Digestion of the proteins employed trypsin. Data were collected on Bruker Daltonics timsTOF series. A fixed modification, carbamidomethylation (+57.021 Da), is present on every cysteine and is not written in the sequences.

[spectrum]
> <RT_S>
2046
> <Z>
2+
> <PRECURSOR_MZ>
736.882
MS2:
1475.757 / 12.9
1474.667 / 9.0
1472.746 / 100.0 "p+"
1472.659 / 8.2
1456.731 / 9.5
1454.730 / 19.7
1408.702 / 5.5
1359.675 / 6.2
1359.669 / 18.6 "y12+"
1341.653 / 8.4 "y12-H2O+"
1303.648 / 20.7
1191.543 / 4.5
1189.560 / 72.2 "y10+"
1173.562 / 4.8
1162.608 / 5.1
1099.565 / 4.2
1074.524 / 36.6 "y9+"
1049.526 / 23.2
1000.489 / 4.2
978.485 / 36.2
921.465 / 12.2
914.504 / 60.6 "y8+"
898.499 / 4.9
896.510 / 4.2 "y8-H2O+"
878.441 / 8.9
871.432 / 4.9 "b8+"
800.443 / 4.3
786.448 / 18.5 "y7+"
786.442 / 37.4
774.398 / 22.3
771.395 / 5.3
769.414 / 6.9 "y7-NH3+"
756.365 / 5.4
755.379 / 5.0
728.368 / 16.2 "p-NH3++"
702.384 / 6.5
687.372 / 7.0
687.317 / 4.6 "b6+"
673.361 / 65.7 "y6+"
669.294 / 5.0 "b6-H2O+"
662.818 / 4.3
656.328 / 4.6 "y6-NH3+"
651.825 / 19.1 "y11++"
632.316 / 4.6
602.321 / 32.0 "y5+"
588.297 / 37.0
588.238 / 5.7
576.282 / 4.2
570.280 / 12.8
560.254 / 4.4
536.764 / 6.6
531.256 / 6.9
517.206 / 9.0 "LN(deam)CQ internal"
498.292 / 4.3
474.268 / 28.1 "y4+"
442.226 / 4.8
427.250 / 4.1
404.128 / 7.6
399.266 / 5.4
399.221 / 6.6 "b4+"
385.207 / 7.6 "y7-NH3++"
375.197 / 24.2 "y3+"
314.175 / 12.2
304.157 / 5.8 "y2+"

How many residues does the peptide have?
It contains 13 residues.

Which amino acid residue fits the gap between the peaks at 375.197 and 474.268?
For a gap of 99.071, the match is valine (V), with residue mass 99.068.

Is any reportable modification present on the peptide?
Yes, deamidation on N4.

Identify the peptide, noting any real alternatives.
IGLN(deam)CQLAQVAER
Match confidence: 99%

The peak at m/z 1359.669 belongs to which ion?
The peak at m/z 1359.669 comes from y12+, that is, the last 12 residues (GLNCQLAQVAER), charge 1+.

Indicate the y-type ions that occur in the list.
y2, y3, y4, y5, y6, y7, y8, y9, y10, y11 and y12.

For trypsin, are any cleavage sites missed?
No missed sites.

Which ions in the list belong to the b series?
b4, b6 and b8.